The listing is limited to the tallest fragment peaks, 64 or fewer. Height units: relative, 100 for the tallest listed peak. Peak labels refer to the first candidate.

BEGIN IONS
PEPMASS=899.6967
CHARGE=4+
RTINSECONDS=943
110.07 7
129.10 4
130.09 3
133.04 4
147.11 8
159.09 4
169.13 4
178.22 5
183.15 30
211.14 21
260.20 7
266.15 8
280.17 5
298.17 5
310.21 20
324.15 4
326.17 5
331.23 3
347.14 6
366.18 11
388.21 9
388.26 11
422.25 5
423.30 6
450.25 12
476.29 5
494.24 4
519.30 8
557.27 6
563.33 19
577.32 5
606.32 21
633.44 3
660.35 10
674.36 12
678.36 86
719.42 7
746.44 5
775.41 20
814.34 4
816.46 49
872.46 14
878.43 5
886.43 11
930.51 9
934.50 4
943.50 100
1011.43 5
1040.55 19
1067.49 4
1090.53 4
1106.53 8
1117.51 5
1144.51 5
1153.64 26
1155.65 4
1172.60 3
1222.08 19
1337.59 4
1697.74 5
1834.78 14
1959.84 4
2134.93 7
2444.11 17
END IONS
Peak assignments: 147.11: y1 +K | 260.20: y2 +I | 331.23: y3 +A | 388.26: y4 +G | 519.30: y5 +M | 606.32: y6 +S | 719.42: y7 +L | 816.46: y8 +P | 930.51: y9 +N | 1090.53: y10 +C(cam) | 1337.59: y12 +SC(cam) | 1697.74: y16 | 1834.78: y17 +H | 1222.08: y22(2+) | 450.25: b4 | 563.33: b5 +L | 678.36: b6 +D | 775.41: b7 +P | 388.21: b7(2+) | 872.46: b8 +P | 943.50: b9 +A | 1040.55: b10 +P | 1153.64: b11 +L | 577.32: b11(2+) | 129.10: y1-H2O | 130.09: y1-NH3 | 660.35: b6-H2O | 422.25: a4 | 183.15: int PL-CO | 211.14: int PL | 266.15: int PPA | 280.17: int PLS-H2O | 298.17: int PLS | 310.21: int PLV | 326.17: int LDP | 347.14: int SMGA | 366.18: int HLD | 423.30: int LPLV | 476.29: int PPAPL | 494.24: int QHLD | 557.27: int PLSMGA | 746.44: int PLVIWH | 110.07: Imm-H | 133.04: Imm-C(cam) | 159.09: Imm-W
Top candidate: ALQHLDPPAPLPLVIWHGMGDSC(cam)C(cam)NPLSMGAIK
Chance of being right: 99%
Mods: carbamidomethylation on C23 and carbamidomethylation on C24
Monoisotopic mass: 3594.7608 Da
Intensity explained: 85%
Bonds covered: 21 of 32
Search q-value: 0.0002

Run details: Protein cleavage by trypsin. Data acquired on Orbitrap Fusion Lumos.